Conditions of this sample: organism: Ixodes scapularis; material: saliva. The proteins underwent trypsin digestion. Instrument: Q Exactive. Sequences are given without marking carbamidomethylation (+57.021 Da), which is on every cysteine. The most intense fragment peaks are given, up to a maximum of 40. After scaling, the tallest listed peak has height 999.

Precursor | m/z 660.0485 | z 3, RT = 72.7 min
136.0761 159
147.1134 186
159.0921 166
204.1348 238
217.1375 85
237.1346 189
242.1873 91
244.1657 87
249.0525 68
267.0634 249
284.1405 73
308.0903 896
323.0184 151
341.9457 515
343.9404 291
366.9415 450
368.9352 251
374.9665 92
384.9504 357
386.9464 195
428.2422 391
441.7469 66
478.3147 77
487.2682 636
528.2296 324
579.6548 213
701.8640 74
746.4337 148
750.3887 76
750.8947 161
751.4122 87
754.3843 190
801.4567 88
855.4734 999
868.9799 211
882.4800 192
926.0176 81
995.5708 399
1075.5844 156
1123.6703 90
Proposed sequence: KIHVFQELKPASIPWGK
Confidence: 0.99
PTMs: none | Chemical formula: C95H148N24O22 | Mass error: +1.9 ppm | Explained intensity: 46% | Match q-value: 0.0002 | Measured neutral mass: 1977.124 Da
Peaks accounted for:
136.0761 159 ?
147.1134 186 y1+
159.0921 166 immonium W
204.1348 238 y2+
217.1375 85 ?
237.1346 189 internal-HV
242.1873 91 b2+
244.1657 87 ?
249.0525 68 ?
267.0634 249 ?
284.1405 73 internal-PW
308.0903 896 ?
323.0184 151 ?
341.9457 515 ?
343.9404 291 ?
366.9415 450 ?
368.9352 251 ?
374.9665 92 ?
384.9504 357 ?
386.9464 195 ?
428.2422 391 y8++
441.7469 66 b7++
478.3147 77 b4+
487.2682 636 y4+
528.2296 324 ?
579.6548 213 y15+++
701.8640 74 ?
746.4337 148 b13++
750.3887 76 ?
750.8947 161 ?
751.4122 87 ?
754.3843 190 ?
801.4567 88 ?
855.4734 999 y8+
868.9799 211 y15++
882.4800 192 b7+
926.0176 81 ?
995.5708 399 b8+
1075.5844 156 ?
1123.6703 90 b9+